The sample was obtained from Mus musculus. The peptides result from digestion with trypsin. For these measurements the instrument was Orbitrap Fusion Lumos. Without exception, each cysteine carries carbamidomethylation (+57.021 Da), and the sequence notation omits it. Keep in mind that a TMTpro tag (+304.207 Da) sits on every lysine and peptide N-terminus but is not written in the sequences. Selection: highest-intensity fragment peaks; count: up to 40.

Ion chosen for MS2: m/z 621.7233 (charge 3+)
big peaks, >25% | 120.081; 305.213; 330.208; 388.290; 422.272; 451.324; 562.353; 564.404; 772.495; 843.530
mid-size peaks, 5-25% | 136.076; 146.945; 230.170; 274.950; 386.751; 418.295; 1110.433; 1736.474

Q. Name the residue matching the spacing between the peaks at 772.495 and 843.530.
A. For a gap of 71.035, the match is alanine (A), with residue mass 71.037.

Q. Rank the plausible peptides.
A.
1. LSGPLAVEEVLK | near certain

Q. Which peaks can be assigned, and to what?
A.
305.213: whole tag
418.295: b1
451.324: y1
562.353: b3
564.404: y2
772.495: b5
843.530: b6

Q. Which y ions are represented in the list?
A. y1 and y2.

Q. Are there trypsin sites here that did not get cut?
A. Missed cleavages: none.